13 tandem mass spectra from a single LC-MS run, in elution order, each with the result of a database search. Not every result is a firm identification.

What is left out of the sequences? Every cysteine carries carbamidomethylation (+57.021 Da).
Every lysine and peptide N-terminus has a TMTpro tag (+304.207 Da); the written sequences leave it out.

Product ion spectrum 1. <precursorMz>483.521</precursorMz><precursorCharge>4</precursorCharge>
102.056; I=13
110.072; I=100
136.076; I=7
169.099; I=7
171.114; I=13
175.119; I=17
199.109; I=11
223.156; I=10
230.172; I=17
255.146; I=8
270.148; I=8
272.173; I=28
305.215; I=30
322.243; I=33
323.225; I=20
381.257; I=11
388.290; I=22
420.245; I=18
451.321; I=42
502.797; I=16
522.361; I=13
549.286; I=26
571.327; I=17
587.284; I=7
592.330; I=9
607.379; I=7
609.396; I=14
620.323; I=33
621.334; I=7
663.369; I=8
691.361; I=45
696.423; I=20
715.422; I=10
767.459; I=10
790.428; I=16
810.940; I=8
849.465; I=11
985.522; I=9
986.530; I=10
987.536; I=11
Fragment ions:
102.056,imm(E)
110.072,imm(H)
171.114,int AV
175.119,y1
255.146,y2-NH3
272.173,y2
305.215,whole tag
381.257,y4 2+
420.245,b1
502.797,y6 2+
549.286,b2
571.327,y7 2+
592.330,a3
620.323,b3
663.369,a4
691.361,b4
790.428,b5
Best candidate: DEAAVHQDGKPR
Confidence: confident, 99%

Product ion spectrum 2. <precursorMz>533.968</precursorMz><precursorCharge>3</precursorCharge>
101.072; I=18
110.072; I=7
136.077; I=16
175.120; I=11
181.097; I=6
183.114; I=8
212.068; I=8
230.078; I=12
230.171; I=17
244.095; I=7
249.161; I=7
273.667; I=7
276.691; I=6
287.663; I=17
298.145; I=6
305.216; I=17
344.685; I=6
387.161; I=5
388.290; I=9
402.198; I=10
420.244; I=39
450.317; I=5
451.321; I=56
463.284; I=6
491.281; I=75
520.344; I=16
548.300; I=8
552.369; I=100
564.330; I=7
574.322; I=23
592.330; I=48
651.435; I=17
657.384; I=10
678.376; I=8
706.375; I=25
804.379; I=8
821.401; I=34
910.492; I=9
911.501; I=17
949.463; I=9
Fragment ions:
101.072,imm(Q)
230.078,int ND
244.095,int DQ
276.691,y2 2+
305.216,whole tag
420.244,b1
451.321,y1
463.284,a2
491.281,b2
552.369,y2
564.330,a3
574.322,b3-H2O
592.330,b3
651.435,y3
678.376,a4
706.375,b4
804.379,b5-NH3
821.401,b5
949.463,b6
Best candidate: DATNDQVTK
Confidence: confident, 99%

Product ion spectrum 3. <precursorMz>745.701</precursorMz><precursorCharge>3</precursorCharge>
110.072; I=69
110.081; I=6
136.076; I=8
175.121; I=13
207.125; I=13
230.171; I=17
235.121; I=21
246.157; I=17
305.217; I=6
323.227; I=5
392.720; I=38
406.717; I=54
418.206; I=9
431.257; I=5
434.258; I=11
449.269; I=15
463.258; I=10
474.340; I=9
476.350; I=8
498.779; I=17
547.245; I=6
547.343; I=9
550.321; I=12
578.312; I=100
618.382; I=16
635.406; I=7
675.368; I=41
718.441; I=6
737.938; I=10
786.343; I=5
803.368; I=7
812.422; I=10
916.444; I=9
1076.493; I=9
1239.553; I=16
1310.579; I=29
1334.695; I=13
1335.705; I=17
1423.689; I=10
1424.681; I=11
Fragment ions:
110.072,imm(H)
136.076,imm(Y)
207.125,int PH-CO
235.121,int PH
246.157,y2
305.217,whole tag
406.717,b5 2+
418.206,y4
431.257,b2-H2O
449.269,b2
463.258,b6 2+
498.779,b7 2+
547.245,y5
550.321,a3
578.312,b3
675.368,b4
786.343,y7-NH3
803.368,y7
812.422,b5
916.444,y8
1076.493,y9
1239.553,y10
1310.579,y11
1423.689,y12
1424.681,y12 isotope
Best candidate: GSEPHLAYCLQQEGDRA
Confidence: confident, 99%

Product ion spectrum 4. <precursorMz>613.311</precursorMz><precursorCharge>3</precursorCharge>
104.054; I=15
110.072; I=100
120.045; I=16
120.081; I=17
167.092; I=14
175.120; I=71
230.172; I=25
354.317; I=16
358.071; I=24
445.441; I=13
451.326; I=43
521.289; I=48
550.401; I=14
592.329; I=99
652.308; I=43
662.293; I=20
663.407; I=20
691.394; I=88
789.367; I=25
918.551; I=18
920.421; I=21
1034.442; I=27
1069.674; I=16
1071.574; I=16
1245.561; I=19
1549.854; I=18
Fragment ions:
104.054,imm(M)
110.072,imm(H)
120.081,imm(F)
175.120,y1
521.289,b2
592.329,b3
652.308,y5
691.394,b4
789.367,y6
920.421,y7
1034.442,y8
Best candidate: TDAVINMHTFNDR
Confidence: confident, 99%

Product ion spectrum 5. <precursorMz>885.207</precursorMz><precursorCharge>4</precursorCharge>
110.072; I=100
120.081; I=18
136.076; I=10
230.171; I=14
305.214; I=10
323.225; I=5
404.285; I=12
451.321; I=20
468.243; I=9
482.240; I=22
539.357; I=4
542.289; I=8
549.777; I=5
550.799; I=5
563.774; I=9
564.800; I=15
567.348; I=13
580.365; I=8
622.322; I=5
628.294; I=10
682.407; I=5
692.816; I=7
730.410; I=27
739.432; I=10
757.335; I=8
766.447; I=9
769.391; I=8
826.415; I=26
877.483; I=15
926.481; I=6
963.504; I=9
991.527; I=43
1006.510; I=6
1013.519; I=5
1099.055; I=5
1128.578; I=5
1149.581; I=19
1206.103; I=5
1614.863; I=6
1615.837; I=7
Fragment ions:
110.072,imm(H)
120.081,imm(F)
136.076,imm(Y)
305.214,whole tag
404.285,b1
451.321,y1
539.357,a2
564.800,b6 2+
567.348,b2
682.407,y4
730.410,b3
739.432,y5
877.483,b4
991.527,b5
1099.055,b15-NH3 2+
1128.578,b6
Best candidate: VYYFNHITNASQWERPSGGSTVGGSSK
Confidence: probable, 90%

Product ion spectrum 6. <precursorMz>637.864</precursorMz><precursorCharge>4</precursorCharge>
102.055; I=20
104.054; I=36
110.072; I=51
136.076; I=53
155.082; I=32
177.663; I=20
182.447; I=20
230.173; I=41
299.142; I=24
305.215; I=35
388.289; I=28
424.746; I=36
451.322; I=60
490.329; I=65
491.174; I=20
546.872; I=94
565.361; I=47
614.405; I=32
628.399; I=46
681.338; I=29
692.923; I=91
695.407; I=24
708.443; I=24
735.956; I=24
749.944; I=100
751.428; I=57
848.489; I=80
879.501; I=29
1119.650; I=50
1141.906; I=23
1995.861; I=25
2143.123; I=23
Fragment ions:
102.055,imm(E)
104.054,imm(M)
136.076,imm(Y)
155.082,int PG
305.215,whole tag
424.746,y5 2+
451.322,y1
490.329,b3 2+
546.872,b4 2+
565.361,y2
628.399,b5 2+
692.923,b6 2+
749.944,b7 2+
751.428,y4
848.489,y5
Best candidate: LKEIYENMAPGENK
Confidence: confident, 99%

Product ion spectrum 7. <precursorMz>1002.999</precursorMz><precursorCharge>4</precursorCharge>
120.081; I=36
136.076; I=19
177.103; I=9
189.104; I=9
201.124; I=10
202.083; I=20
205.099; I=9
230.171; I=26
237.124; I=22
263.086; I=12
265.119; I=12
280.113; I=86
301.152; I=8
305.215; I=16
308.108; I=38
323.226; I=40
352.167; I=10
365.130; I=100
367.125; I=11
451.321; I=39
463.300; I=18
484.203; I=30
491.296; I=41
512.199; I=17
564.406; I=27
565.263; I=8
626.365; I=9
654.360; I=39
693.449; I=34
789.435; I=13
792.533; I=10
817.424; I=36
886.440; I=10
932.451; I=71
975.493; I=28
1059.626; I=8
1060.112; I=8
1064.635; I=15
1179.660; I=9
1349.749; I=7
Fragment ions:
120.081,imm(F)
136.076,imm(Y)
305.215,whole tag
451.321,y1
564.406,y2
693.449,y3
1064.635,y7
1179.660,y8
Best candidate: CFGFVTYSNVEEADAAMAASPHAVDGNTVELK
Confidence: possible, 60%
Competing matches: other (possible, 40%)

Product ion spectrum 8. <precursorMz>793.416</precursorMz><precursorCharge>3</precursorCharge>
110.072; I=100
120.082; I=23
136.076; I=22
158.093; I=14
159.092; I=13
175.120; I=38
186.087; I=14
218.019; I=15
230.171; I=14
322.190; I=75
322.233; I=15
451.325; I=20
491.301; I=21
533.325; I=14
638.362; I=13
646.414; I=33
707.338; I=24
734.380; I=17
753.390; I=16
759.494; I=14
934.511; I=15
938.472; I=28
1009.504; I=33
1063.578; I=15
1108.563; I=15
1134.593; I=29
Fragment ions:
110.072,imm(H)
120.082,imm(F)
158.093,y1-NH3
159.092,imm(W)
175.120,y1
186.087,int GQ
322.190,y2
491.301,b1
638.362,b2
734.380,y6
934.511,y8
1134.593,y10
Best candidate: WFNGQAVHAELSPVTDFR
Confidence: probable, 90%

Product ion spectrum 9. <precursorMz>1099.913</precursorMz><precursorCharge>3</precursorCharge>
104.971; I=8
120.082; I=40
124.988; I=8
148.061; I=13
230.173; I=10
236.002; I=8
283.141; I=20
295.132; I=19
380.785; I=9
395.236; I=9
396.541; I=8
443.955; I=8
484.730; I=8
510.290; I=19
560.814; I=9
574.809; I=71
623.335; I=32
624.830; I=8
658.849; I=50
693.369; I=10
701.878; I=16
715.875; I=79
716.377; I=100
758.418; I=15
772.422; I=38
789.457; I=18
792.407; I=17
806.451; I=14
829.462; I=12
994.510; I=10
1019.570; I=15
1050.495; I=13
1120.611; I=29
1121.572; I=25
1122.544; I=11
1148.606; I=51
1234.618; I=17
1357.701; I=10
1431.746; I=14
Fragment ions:
120.082,imm(F)
148.061,y1
283.141,int PAN
295.132,y2
395.236,b5 2+
510.290,b7 2+
574.809,b8 2+
623.335,b9 2+
658.849,b10 2+
715.875,b11 2+
716.377,b11 2+ isotope
772.422,b12 2+
789.457,b5
792.407,int KDED
1019.570,b7
1120.611,a8
1148.606,b8
Best candidate: RAAGEVMEPANLLAEEKDEDLLFE
Confidence: probable, 90%

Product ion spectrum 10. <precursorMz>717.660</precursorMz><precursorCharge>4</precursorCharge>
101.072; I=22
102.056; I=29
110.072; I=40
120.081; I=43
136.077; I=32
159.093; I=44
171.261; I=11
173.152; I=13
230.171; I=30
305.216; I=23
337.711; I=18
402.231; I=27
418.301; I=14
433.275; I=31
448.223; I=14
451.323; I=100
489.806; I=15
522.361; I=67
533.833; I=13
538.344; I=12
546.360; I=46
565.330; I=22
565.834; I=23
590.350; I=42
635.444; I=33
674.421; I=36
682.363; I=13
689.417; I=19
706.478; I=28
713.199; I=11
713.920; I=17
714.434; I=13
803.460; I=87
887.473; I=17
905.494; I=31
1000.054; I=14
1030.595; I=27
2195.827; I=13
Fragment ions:
101.072,imm(Q)
102.056,imm(E)
136.077,imm(Y)
305.216,whole tag
433.275,b1
448.223,int NVAY
451.323,y1
522.361,y2
546.360,b2
635.444,y3
674.421,b3
706.478,y4
803.460,b4
1030.595,b6
Best candidate: QLQELNVAYNGAGDTVALALAK
Confidence: probable, 90%

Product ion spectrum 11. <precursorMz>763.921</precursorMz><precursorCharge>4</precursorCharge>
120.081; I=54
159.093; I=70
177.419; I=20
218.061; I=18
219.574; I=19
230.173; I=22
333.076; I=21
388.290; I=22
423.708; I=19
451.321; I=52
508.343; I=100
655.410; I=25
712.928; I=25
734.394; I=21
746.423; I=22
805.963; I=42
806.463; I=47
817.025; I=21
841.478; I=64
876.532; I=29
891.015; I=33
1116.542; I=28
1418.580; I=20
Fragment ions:
120.081,imm(F)
159.093,imm(W)
218.061,int GC
451.321,y1
508.343,y2
655.410,b7 2+
712.928,b8 2+
746.423,b5-H2O
805.963,b10 2+
806.463,b10 2+ isotope
841.478,b11 2+
891.015,b12 2+
Best candidate: MVAASIKDGEAVWFGCDVGK
Confidence: probable, 90%

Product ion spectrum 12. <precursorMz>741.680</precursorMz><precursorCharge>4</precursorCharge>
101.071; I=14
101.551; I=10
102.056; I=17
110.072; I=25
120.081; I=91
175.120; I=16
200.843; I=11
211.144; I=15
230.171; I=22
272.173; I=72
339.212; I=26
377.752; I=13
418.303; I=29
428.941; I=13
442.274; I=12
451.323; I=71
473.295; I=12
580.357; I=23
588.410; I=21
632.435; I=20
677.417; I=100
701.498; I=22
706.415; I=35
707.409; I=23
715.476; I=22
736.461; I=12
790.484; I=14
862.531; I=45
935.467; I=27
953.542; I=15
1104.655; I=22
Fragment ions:
101.071,imm(Q)
102.056,imm(E)
211.144,int PL
339.212,y3 2+
418.303,b1
451.323,y1
580.357,y2
632.435,b3
677.417,y3
715.476,b4-H2O
790.484,y4
862.531,b5
1104.655,b7
Best candidate: ITLTEIEPPLMTATQETIPEK
Confidence: probable, 90%

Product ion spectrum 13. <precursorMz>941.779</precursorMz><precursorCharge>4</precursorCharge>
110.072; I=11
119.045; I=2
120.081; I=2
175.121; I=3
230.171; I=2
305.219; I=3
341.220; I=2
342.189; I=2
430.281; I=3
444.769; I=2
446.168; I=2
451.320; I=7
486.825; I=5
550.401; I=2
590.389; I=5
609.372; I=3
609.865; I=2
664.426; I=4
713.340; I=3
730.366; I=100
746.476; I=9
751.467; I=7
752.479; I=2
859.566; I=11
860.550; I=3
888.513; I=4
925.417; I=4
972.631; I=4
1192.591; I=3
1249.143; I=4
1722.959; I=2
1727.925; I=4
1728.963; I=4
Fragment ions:
110.072,imm(H)
341.220,int LIN
444.769,y5 2+
446.168,int NMAE
451.320,y1
590.389,b3
664.426,y3
746.476,b5
751.467,y4
859.566,b6
888.513,y5
972.631,b7
Best candidate: TLAVGLINMAEVMQHPNEGALVLGLHSNVK
Confidence: probable, 90%

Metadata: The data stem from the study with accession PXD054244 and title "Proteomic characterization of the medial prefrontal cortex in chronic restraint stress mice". The sample was prepared from Mus musculus. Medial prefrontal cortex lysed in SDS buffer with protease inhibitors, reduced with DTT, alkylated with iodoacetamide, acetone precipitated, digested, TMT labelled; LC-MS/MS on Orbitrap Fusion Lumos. Sample conditions: material: medial prefrontal cortex. The enzyme used for digestion was trypsin. The data come from Orbitrap Fusion Lumos.